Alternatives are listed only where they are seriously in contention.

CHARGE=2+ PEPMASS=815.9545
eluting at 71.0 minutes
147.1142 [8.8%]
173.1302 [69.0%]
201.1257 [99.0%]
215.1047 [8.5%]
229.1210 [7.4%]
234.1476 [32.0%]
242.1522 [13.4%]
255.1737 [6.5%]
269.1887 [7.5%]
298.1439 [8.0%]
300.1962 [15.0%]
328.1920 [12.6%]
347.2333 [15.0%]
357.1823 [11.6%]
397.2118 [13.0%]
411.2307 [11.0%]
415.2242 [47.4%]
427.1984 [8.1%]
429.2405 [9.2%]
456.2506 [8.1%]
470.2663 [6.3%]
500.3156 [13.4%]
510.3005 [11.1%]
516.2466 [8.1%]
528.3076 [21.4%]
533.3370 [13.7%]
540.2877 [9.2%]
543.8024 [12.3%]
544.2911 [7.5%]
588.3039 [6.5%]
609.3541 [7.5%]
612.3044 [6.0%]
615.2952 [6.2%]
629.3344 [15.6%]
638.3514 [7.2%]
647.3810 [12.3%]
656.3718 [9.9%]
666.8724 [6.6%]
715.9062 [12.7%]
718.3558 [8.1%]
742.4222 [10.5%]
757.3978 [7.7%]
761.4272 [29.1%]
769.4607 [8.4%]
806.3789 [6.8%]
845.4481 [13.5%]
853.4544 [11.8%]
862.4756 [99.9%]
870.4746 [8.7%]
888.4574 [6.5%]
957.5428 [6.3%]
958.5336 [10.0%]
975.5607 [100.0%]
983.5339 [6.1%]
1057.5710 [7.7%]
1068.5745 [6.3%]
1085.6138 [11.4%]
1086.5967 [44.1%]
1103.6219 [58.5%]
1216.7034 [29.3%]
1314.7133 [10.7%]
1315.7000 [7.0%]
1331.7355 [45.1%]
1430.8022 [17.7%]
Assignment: SLVDLQLTNNK[Carboxymethyl]ISK (75%)
Precursor neutral mass: 1629.894 Da
Assigned peaks: 147.1142 (y1+), 173.1302 (a2+), 201.1257 (b2+), 215.1047 (int VD), 229.1210 (int DL), 234.1476 (y2+), 242.1522 (int LQ), 300.1962 (b3+), 328.1920 (int LVD), 347.2333 (y3+), 357.1823 (int DLQ), 397.2118 (b4-H2O+), 415.2242 (b4+), 456.2506 (int VDLQ), 470.2663 (int DLQL), 500.3156 (a5+), 510.3005 (b5-H2O+), 516.2466 (int TNNK[Carboxymethyl]), 528.3076 (b5+), 533.3370 (y4+), 543.8024 (y9-NH3++), 647.3810 (y5+), 656.3718 (b6+), 715.9062 (y12++), 761.4272 (y6+), 769.4607 (b7+), 845.4481 (y7-NH3+), 862.4756 (y7+), 957.5428 (y8-H2O+), 958.5336 (y8-NH3+), 975.5607 (y8+), 1085.6138 (y9-H2O+), 1086.5967 (y9-NH3+), 1103.6219 (y9+), 1216.7034 (y10+), 1314.7133 (y11-NH3+), 1331.7355 (y11+), 1430.8022 (y12+)

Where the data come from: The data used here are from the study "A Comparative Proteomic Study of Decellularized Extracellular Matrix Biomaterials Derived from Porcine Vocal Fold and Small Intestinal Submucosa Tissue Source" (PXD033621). Sample origin: Sus scrofa. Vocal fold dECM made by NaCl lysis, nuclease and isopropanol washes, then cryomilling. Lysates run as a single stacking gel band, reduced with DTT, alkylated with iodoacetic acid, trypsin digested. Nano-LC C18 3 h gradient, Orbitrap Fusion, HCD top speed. The sample: material: small intestinal submucosa; treatment: decellularized (commercial). Protease: trypsin. These spectra were measured on Orbitrap Fusion.